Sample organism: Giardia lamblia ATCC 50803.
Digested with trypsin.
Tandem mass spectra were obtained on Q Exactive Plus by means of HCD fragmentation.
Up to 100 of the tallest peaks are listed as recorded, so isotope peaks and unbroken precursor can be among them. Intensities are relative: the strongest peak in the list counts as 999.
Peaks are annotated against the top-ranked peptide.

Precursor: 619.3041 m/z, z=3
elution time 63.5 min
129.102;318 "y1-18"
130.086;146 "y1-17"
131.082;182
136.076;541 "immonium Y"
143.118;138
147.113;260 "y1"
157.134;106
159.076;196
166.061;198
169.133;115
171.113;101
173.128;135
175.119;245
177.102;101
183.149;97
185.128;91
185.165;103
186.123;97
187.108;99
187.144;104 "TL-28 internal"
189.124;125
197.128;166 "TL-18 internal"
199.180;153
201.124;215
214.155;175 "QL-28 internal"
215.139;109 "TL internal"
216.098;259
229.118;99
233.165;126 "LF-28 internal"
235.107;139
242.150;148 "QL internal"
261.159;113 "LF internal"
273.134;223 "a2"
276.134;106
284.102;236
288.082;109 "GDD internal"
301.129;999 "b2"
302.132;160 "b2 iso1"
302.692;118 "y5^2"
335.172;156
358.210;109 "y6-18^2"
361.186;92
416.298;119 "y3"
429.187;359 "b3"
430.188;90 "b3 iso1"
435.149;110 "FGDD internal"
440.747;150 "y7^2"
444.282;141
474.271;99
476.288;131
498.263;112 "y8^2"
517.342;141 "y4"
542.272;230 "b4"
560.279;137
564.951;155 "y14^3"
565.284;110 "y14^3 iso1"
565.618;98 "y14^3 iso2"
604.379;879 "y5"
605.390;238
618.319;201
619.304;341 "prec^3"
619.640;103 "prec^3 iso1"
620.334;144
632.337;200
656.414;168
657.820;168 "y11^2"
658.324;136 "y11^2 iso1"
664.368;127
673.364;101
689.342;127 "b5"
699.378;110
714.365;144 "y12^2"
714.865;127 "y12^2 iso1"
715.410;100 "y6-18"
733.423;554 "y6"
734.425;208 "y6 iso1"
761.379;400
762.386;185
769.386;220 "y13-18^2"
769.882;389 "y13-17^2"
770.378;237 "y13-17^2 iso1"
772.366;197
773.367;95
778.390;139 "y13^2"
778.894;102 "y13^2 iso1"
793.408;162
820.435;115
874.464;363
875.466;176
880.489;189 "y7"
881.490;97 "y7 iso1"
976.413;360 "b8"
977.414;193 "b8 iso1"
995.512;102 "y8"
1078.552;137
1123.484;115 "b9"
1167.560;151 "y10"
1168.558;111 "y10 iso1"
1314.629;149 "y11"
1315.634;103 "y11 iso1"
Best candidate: YHQLFGDDFESTLRK
Certainty: confident, 99%
Cleavages seen: 12 of 14 | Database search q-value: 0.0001 | Neutral mass: 1854.890 Da